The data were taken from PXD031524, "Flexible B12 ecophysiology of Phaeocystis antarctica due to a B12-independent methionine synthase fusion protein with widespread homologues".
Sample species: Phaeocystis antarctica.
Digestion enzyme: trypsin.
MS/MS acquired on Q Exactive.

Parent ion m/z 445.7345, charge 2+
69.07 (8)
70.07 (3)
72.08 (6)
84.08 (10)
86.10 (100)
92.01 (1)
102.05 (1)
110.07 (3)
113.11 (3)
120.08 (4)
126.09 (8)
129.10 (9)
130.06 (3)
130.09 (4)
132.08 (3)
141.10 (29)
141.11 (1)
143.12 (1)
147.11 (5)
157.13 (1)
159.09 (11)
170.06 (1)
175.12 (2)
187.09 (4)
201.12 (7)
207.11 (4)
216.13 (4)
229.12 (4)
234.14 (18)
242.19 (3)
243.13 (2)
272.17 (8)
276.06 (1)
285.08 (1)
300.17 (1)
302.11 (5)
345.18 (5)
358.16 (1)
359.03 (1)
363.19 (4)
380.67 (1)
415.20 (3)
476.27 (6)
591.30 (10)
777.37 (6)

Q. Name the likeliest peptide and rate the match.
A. IWDLESK (confidence 0.99)

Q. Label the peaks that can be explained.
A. 84.08 = imm(K-NH3) | 86.10 = imm(L/I) | 102.05 = imm(E) | 129.10 = y1-H2O | 130.09 = y1-NH3 | 147.11 = y1 | 159.09 = imm(W) | 201.12 = internal DL-CO | 216.13 = y2-H2O | 229.12 = internal DL | 234.14 = y2 | 243.13 = internal LE | 272.17 = a2 | 300.17 = b2 | 302.11 = internal WD | 345.18 = y3-H2O | 358.16 = internal DLE | 363.19 = y3 | 380.67 = y6-NH3²⁺ | 415.20 = b3 | 476.27 = y4 | 591.30 = y5 | 777.37 = y6

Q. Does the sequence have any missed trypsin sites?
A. It has none.

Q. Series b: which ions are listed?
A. b2 and b3.

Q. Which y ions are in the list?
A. y1, y2, y3, y4, y5 and y6.

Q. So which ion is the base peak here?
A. For m/z 86.10, the assignment is imm(L/I): the immonium ion of leucine or isoleucine.